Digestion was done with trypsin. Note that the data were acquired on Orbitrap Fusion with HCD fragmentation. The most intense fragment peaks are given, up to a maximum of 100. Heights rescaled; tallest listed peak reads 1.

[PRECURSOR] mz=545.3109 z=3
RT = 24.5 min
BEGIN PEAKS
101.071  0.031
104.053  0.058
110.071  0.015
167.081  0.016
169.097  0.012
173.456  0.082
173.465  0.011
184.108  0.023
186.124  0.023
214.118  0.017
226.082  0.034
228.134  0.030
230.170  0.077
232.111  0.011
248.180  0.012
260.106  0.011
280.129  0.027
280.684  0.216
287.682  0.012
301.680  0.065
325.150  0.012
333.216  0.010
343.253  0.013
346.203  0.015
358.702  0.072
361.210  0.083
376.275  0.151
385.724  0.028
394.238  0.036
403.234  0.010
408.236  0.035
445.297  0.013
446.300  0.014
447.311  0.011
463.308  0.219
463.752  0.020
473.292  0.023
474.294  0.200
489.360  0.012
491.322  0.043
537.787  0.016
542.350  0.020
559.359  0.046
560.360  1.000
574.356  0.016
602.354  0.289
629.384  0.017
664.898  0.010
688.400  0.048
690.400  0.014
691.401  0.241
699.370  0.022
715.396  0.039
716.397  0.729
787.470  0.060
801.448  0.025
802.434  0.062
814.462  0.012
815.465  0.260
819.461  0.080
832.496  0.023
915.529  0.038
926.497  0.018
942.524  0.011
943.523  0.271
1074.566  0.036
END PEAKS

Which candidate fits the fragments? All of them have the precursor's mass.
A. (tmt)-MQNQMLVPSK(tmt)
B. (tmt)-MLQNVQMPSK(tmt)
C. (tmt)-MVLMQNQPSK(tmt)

Option B. The number of matched b and y ions is 6 for A, 14 for B and 6 for C.

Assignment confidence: 0.99
Interpreted peaks: 560.360 y3, 716.397 b4, 602.354 b3, 943.523 b6, 815.465 b5, 691.401 y4, 463.308 y2, 280.684 y3^2+, 474.294 b2, 376.275 y1, 361.210 b1, 819.461 y5, 230.170 tag ion, 802.434 y5-17, 787.470 a5, 104.053 Imm-M, 688.400 a4, 915.529 a6, 1074.566 b7, 101.071 Imm-Q, 228.134 internal VQ, 801.448 y5-18, 186.124 internal NV-28, 699.370 b4-17, 542.350 y3-18, 926.497 b6-17, 214.118 internal NV, 574.356 a3, 346.203 y4^2+, 446.300 a2, 445.297 y2-18, 260.106 internal QM, 232.111 internal QM-28, 333.216 a1